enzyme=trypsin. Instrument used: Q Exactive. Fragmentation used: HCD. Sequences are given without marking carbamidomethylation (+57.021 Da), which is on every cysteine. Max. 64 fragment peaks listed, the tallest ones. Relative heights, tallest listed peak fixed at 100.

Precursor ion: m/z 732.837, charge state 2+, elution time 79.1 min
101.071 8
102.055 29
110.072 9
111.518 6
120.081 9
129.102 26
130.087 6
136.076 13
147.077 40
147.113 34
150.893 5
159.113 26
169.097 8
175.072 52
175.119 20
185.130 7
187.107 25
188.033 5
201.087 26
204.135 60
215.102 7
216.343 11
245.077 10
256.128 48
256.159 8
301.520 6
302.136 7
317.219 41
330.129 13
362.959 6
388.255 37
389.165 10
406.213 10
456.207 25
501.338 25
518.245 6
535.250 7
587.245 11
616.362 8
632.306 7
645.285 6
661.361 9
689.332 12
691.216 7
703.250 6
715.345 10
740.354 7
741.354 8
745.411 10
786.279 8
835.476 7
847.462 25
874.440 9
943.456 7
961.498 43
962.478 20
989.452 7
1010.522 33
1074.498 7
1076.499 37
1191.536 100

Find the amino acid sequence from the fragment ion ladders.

Precursor neutral mass is 1463.659 Da (m/z 732.837, charge state 2+).

Starting from water plus a proton (19.018), the y series reads from the C-terminus:
y1 147.113: +128.095 = K
y2 204.135: +57.022 = G
y3 317.219: +113.084 = L/I
y4 388.255: +71.036 = A
y5 501.338: +113.083 = L/I
y6 616.362: +115.024 = D
y7 745.411: +129.049 = E
y8 874.440: +129.029 = E
y10 1076.499: +202.059 = possibly A + M, or D + S (order not shown)
y11 1191.536: +115.037 = D
MH+ minus the last y ion: 273.13 = possibly C(+57.02) + L/I, or S + W (order not shown)

Reading the b ions from the N-terminus, with a proton (1.007) as the start:
b2 175.072: +174.065 = tentatively S + S
b4 389.165: +214.093 = possibly D + V (order not shown)

Joining the ladders at b 175.072 and y 1191.536: 99.07 = V

The steps fix <174.065>VD<202.059>EEDLALGK, where a mass stands for residues that they leave open. Each L may be isoleucine.

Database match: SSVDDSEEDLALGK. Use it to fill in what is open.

174.065 Da is SS, whose residues add up to 174.064.
202.059 Da is DS, whose residues add up to 202.059.
Its calculated mass is 1463.663 Da, and the precursor gives 1463.659.

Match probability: 0.99
Matched peaks:
- Imm-E, 102.055
- y1-H2O, 129.102
- y1-NH3, 130.087
- a2, 147.077
- y1, 147.113
- b2, 175.072
- internal LA, 185.130
- y2-NH3, 187.107
- y2, 204.135
- internal VD, 215.102
- internal ED, 245.077
- b3-H2O, 256.128
- internal SVD, 302.136
- y3, 317.219
- internal VDD, 330.129
- y4, 388.255
- b4, 389.165
- y5, 501.338
- y6, 616.362
- y13 2+, 689.332
- y7, 745.411
- y8, 874.440
- y9-H2O, 943.456
- y9, 961.498
- y10, 1076.499
- y11, 1191.536